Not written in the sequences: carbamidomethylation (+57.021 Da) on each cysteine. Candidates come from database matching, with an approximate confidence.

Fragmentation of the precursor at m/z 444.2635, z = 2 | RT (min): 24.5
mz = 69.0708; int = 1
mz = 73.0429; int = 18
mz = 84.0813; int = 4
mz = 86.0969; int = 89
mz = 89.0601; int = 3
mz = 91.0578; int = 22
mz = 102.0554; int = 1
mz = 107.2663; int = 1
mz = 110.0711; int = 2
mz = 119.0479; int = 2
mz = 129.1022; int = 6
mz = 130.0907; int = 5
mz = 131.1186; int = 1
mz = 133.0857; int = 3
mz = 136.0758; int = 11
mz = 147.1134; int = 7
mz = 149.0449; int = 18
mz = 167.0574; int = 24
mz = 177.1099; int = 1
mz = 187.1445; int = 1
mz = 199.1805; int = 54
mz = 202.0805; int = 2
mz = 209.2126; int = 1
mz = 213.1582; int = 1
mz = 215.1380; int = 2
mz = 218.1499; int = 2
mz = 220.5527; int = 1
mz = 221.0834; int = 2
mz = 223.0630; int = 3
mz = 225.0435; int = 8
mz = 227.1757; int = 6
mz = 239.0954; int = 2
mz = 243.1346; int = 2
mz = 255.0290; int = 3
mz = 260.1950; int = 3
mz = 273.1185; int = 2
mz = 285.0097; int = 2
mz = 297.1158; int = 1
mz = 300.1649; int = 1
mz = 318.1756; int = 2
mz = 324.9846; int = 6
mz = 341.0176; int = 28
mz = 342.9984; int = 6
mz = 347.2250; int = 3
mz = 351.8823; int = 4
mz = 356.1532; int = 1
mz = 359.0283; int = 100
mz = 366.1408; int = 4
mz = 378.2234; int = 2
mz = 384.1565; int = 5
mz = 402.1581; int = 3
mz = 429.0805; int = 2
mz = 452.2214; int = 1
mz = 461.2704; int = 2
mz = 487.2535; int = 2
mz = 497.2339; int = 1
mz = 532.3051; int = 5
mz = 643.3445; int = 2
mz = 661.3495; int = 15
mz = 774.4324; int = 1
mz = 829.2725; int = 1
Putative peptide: LIEANSLK (0.50) or LLEANSLK (0.50)
Leucine and isoleucine cannot be told apart here.
Fragment annotation (top candidate):
147.11  y1
260.20  y2
347.23  y3
461.27  y4
532.31  y5
661.35  y6
774.43  y7
227.18  b2
129.10  y1-H2O
643.34  y6-H2O
199.18  a2
273.12  int ANS
402.16  int EANS
84.08  imm. K-NH3
86.10  imm. L/I
102.06  imm. E

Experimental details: Sample from Streptococcus pneumoniae TIGR4. Sample conditions: strain: TIGR4; material: purified 70S ribosome; genotype: wild type; extract: in-gel trypsin digest, three gel slices. Proteins were proteolysed with trypsin. Acquisition instrument: Q Exactive HF.